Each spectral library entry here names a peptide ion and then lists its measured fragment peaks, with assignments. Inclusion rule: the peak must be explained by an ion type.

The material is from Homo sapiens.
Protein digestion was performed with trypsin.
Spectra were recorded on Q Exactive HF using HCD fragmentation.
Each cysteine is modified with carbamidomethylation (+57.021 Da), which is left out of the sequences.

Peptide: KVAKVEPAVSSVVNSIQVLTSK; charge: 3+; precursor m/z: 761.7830
mz 159.092, RelativeIntensity 32, annotation y3-H2O^2+; mz 169.098, RelativeIntensity 25, annotation int(PA);
mz 227.102, RelativeIntensity 37, annotation int(EP); mz 234.146, RelativeIntensity 30, annotation y2;
mz 335.192, RelativeIntensity 43, annotation y3; mz 448.281, RelativeIntensity 42, annotation y4;
mz 461.789, RelativeIntensity 29, annotation b9^2+; mz 539.817, RelativeIntensity 40, annotation b11-H2O^2+;
mz 547.345, RelativeIntensity 27, annotation y5; mz 548.823, RelativeIntensity 21, annotation b11^2+;
mz 589.354, RelativeIntensity 18, annotation b12-H2O^2+; mz 675.405, RelativeIntensity 27, annotation y6;
mz 788.476, RelativeIntensity 18, annotation y7; mz 875.514, RelativeIntensity 50, annotation y8;
mz 922.582, RelativeIntensity 25, annotation b9; mz 989.565, RelativeIntensity 100, annotation y9;
mz 991.579, RelativeIntensity 21, annotation b10-H2O; mz 1088.629, RelativeIntensity 93, annotation y10;
mz 1361.756, RelativeIntensity 27, annotation y13
Confidence in the match: 99%

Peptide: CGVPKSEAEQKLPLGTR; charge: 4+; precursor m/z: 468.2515
mz 133.043, RelativeIntensity 7, annotation a1; mz 175.119, RelativeIntensity 9, annotation y1;
mz 190.064, RelativeIntensity 4, annotation a2; mz 218.060, RelativeIntensity 17, annotation b2;
mz 226.154, RelativeIntensity 13, annotation int(PK); mz 272.166, RelativeIntensity 27, annotation y5^2+;
mz 289.133, RelativeIntensity 10, annotation a3; mz 317.126, RelativeIntensity 18, annotation b3;
mz 333.189, RelativeIntensity 25, annotation y3; mz 446.272, RelativeIntensity 16, annotation y4;
mz 518.628, RelativeIntensity 4, annotation y14^3+; mz 518.961, RelativeIntensity 5, annotation y14^3+ isotope;
mz 524.270, RelativeIntensity 4, annotation b5-H2O; mz 543.326, RelativeIntensity 100, annotation y5;
mz 656.406, RelativeIntensity 14, annotation y6; mz 664.860, RelativeIntensity 6, annotation y12^2+;
mz 958.419, RelativeIntensity 5, annotation b9
Confidence in the match: 99%

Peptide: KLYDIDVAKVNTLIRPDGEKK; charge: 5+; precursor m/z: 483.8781
mz 187.108, RelativeIntensity 38, annotation int(DV-CO); mz 200.139, RelativeIntensity 18, annotation int(AK);
mz 215.103, RelativeIntensity 11, annotation int(DV); mz 275.208, RelativeIntensity 21, annotation y2;
mz 405.249, RelativeIntensity 12, annotation b3; mz 461.270, RelativeIntensity 9, annotation y4;
mz 471.772, RelativeIntensity 34, annotation y8^2+; mz 499.964, RelativeIntensity 14, annotation y13^3+;
mz 500.299, RelativeIntensity 14, annotation y13^3+ isotope; mz 502.265, RelativeIntensity 9, annotation b4-H2O;
mz 503.247, RelativeIntensity 11, annotation b4-NH3; mz 520.277, RelativeIntensity 100, annotation b4;
mz 523.643, RelativeIntensity 33, annotation y14^3+; mz 523.977, RelativeIntensity 39, annotation y14^3+ isotope;
mz 528.312, RelativeIntensity 10, annotation y9^2+; mz 556.666, RelativeIntensity 22, annotation y15^3+;
mz 595.007, RelativeIntensity 51, annotation y16^3+; mz 633.362, RelativeIntensity 19, annotation b5;
mz 635.858, RelativeIntensity 29, annotation y11^2+; mz 676.385, RelativeIntensity 14, annotation y12-H2O^2+;
mz 685.393, RelativeIntensity 50, annotation y12^2+; mz 748.390, RelativeIntensity 25, annotation b6;
mz 784.963, RelativeIntensity 20, annotation y14^2+
Confidence in the match: 99%

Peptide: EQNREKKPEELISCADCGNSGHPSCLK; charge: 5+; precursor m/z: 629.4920
mz 248.070, RelativeIntensity 21, annotation int(SC); mz 521.542, RelativeIntensity 16, annotation y14^3+;
mz 528.747, RelativeIntensity 52, annotation y10^2+; mz 600.247, RelativeIntensity 16, annotation y11-NH3^2+;
mz 604.313, RelativeIntensity 100, annotation y5; mz 608.763, RelativeIntensity 81, annotation y11^2+;
mz 625.806, RelativeIntensity 14, annotation b10-H2O^2+; mz 634.811, RelativeIntensity 18, annotation b10^2+;
mz 657.286, RelativeIntensity 16, annotation b5; mz 657.765, RelativeIntensity 14, annotation y12-NH3^2+;
mz 666.280, RelativeIntensity 71, annotation y12^2+; mz 682.349, RelativeIntensity 35, annotation b11-H2O^2+;
mz 691.360, RelativeIntensity 94, annotation b11^2+; mz 701.797, RelativeIntensity 70, annotation y13^2+;
mz 738.889, RelativeIntensity 16, annotation b12-H2O^2+; mz 747.905, RelativeIntensity 67, annotation b12^2+;
mz 781.814, RelativeIntensity 25, annotation y14^2+; mz 791.412, RelativeIntensity 44, annotation b13^2+;
mz 798.397, RelativeIntensity 22, annotation y7; mz 816.322, RelativeIntensity 16, annotation y15-H2O^2+;
mz 825.329, RelativeIntensity 38, annotation y15^2+; mz 871.436, RelativeIntensity 26, annotation b14^2+;
mz 885.425, RelativeIntensity 17, annotation y8; mz 906.944, RelativeIntensity 16, annotation b15^2+;
mz 913.489, RelativeIntensity 15, annotation b7; mz 1056.491, RelativeIntensity 20, annotation y10
Confidence in the match: 99%